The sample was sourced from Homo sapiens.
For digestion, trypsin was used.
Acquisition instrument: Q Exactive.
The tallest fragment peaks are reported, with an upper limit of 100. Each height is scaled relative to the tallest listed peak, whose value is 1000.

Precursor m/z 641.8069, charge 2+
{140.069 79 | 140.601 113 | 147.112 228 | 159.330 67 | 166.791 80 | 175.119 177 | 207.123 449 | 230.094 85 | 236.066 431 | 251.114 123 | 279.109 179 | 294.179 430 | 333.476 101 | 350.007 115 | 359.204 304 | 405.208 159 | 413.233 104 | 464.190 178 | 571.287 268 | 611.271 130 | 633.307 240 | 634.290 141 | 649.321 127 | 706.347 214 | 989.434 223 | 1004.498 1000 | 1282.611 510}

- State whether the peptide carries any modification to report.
  Yes. To be listed: an acetaldehyde adduct on the N-terminus.

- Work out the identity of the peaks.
  y1 +K 147.112; y2 +F 294.179; y5 +PEE 649.321; y6 +G 706.347; y10 1004.498; y11^2+ +H 571.287; b2 +[Delta:H(2)C(2)]-DH 279.109; b5 +GGA 464.190; b7 +LG 634.290; b10 +PEE 989.434; y3-H2O 405.208; a2 251.114; p 1282.611

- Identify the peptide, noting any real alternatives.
  [Delta:H(2)C(2)]-DHGGALGPEEFK (0.85); else other (0.15)